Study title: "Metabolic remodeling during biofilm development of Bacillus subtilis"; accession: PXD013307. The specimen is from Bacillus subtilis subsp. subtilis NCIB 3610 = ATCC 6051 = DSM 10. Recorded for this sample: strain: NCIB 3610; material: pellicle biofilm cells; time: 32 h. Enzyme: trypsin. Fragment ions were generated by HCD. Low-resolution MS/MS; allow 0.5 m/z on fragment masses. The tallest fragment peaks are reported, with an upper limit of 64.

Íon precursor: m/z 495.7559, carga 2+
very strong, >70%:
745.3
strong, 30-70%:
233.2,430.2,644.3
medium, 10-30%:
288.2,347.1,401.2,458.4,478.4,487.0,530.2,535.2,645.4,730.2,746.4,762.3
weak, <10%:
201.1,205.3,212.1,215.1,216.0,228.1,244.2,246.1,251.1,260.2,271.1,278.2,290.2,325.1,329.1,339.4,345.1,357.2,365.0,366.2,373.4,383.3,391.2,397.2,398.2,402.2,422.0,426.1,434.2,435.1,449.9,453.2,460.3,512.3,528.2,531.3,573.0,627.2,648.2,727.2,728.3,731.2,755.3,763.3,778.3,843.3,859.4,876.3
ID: GGMTNELIR (prob. 99%)
PTMs: none
Molecular formula: C40H71N13O14S
Calculated monoisotopic mass: 989.4964 Da
Mass error: +0.8 ppm
Bonds covered: 6 of 8
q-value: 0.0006
Organism: Bacillus subtilis
Precursor neutral mass: 989.497 Da
Residues the ladder does not order: I8-R9
Fragment ions:
m/z 288.2: y2+
m/z 401.2: y3+
m/z 530.2: y4+
m/z 644.3: y5+
m/z 745.3: y6+
m/z 876.3: y7+
m/z 246.1: b3+
m/z 347.1: b4+
m/z 271.1: y2-NH3+
m/z 383.3: y3-H2O+
m/z 512.3: y4-H2O+
m/z 627.2: y5-NH3+
m/z 859.4: y7-NH3+
m/z 458.4: y8-H2O++
m/z 228.1: b3-H2O+
m/z 329.1: b4-H2O+
m/z 487.0: precursor-H2O++
m/z 402.2: y3+ isotope
m/z 531.3: y4+ isotope
m/z 645.4: y5+ isotope
m/z 746.4: y6+ isotope